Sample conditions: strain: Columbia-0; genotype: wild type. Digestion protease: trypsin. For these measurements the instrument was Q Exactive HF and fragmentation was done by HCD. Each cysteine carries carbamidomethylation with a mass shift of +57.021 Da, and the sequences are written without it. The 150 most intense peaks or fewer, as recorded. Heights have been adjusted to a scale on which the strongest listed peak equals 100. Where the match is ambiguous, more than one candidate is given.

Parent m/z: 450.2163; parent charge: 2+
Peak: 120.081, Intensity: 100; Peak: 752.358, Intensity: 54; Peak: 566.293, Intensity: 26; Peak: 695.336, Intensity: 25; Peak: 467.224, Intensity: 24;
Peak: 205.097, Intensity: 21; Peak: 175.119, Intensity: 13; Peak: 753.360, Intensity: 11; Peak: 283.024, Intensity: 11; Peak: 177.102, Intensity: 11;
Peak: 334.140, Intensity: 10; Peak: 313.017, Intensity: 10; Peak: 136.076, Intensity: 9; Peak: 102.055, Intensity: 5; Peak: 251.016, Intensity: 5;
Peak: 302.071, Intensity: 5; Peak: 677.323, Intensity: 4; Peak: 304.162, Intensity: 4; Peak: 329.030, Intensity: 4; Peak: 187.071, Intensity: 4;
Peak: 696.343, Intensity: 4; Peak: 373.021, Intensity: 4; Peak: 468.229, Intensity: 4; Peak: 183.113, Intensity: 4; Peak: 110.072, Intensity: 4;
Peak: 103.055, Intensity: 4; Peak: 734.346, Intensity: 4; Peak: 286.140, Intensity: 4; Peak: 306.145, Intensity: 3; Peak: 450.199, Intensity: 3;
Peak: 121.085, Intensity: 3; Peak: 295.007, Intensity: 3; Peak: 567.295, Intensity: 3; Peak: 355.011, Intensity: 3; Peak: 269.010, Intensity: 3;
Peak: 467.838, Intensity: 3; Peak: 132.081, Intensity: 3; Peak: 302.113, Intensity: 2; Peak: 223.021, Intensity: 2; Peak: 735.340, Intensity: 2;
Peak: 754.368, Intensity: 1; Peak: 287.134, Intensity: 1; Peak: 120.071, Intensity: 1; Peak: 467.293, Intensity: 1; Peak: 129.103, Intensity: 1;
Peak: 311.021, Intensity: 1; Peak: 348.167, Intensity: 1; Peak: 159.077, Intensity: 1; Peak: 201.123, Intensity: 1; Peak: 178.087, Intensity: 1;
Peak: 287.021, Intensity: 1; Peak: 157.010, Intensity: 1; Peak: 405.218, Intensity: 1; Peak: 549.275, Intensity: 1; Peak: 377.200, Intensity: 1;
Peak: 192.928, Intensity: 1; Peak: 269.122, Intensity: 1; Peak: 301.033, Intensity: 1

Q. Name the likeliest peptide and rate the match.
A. FGEVYER, 0.99

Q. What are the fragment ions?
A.
y1	175.119
y2	304.162
y3	467.224
y4	566.293
y5	695.336
y6	752.358
b2	205.097
b3	334.140
y2-NH3	287.134
y5-H2O	677.323
y6-H2O	734.346
a2	177.102
a3	306.145
internal GE-CO	159.077
internal GE	187.071
internal GEV	286.140
imm(E)	102.055
imm(F)	120.081
imm(Y)	136.076
imm(F) isotope	121.085
y3 isotope	468.229
y4 isotope	567.295
y5 isotope	696.343
y6 isotope	753.360
y6 2nd isotope	754.368

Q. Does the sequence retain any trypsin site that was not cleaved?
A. No missed sites.

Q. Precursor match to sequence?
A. The deviation from the calculated m/z of 450.2165 is -0.5 ppm.